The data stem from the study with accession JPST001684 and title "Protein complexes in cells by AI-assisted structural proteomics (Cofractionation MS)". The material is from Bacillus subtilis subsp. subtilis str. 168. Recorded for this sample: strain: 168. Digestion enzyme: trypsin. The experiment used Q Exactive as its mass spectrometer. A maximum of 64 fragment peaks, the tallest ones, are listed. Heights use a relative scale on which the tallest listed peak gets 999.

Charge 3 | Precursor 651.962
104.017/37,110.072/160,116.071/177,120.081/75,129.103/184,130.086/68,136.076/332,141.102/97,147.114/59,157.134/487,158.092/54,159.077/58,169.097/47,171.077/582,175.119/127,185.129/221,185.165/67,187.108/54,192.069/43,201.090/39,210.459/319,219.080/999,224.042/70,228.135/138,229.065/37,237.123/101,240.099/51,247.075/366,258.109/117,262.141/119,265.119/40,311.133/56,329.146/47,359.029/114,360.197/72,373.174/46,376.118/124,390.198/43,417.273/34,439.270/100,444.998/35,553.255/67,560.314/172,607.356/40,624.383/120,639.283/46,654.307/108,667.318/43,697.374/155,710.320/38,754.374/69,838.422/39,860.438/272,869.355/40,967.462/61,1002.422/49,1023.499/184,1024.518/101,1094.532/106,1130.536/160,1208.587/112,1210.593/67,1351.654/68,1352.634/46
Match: DMEAGLENAYYHSIANR
Confidence in the match: 0.99
Modifications: none; Calculated mass: 1952.8687 Da; Share of listed intensity explained: 52%; Cleavages seen: 11 of 16; Protein match: UDP-N-acetylmuramoyl-L-alanyl-D-glutamate--2,6-diaminopimelate ligase (murE, A0A0D1L2G2); Position in protein: 421-437; Organism: Bacillus subtilis; Precursor neutral mass: 1952.864 Da
Assigned peaks:
110.072  imm H
136.076  imm Y
157.134  int(IA-CO)
158.092  y1-NH3
175.119  y1
185.129  int(IA)
219.080  a2
229.065  b2-H2O
240.099  int(EAG-H2O)
247.075  b2
258.109  int(EAG)
360.197  y3
376.118  b3
560.314  y5
697.374  y6
754.374  y13^2+
860.438  y7
1023.499  y8
1094.532  y9
1208.587  y10